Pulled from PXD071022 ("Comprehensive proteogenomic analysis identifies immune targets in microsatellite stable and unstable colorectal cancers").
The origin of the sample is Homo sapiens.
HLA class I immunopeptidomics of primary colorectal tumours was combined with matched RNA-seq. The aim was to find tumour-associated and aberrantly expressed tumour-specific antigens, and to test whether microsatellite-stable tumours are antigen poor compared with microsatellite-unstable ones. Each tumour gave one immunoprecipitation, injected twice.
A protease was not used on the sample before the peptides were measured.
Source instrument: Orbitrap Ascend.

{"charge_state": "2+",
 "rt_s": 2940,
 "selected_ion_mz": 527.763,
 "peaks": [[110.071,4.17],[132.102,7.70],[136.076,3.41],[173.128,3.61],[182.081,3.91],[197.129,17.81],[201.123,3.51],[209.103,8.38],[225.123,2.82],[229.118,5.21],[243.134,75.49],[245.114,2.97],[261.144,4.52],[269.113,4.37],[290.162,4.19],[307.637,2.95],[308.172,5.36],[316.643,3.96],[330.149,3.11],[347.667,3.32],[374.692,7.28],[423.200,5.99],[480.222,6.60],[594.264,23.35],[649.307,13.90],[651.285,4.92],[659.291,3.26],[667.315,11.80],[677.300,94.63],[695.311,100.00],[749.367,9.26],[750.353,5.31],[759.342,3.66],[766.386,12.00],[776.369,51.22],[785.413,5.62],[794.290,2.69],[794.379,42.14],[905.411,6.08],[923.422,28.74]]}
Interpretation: HAVDGNTVEL (prob. 0.99)
Intensity explained: 83%; Bond coverage: 8 of 9; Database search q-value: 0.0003; Organism: Homo sapiens; Precursor neutral mass: 1053.511 Da; Order taken from the database: H1-A2
Fragment ions:
110.071	imm H
132.102	y(1)
173.128	int TV-CO
201.123	int TV
209.103	b(2)
229.118	int VE
243.134	y(2)-H2O
261.144	y(2)
290.162	b(3)-H2O
308.172	b(3)
423.200	b(4)
480.222	b(5)
594.264	b(6)
667.315	a(7)
677.300	b(7)-H2O
695.311	b(7)
766.386	a(8)
776.369	b(8)-H2O
794.379	b(8)
905.411	b(9)-H2O
923.422	b(9)